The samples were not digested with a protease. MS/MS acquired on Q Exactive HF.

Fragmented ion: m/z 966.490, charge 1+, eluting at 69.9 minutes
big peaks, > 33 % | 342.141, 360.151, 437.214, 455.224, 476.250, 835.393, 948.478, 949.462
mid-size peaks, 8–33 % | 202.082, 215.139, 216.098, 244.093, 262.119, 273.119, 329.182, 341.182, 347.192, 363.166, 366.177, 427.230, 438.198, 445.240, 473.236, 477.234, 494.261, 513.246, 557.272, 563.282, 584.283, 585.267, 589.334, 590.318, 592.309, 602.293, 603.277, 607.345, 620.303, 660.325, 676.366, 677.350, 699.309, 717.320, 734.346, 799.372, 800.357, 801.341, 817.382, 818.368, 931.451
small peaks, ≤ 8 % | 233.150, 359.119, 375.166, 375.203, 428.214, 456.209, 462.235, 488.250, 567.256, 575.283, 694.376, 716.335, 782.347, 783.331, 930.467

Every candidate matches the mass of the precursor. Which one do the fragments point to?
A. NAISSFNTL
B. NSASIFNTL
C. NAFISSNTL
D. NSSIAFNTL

Answer: B

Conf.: secure
Explained peaks:
202.082 b2
215.139 y2-18
216.098 internal NT
233.150 y2
262.119 internal FN
273.119 b3
329.182 y3-18
342.141 b4-18
347.192 y3
360.151 b4
363.166 internal FNT
375.203 internal IFN
445.240 a5
455.224 b5-18
456.209 b5-17
462.235 internal SIFN
473.236 b5
476.250 y4-18
477.234 y4-17
494.261 y4
589.334 y5-18
590.318 y5-17
592.309 a6
602.293 b6-18
603.277 b6-17
607.345 y5
620.303 b6
676.366 y6-18
677.350 y6-17
694.376 y6
716.335 b7-18
717.320 b7-17
734.346 b7
817.382 b8-18
818.368 b8-17
835.393 b8
948.478 p-18
949.462 p-17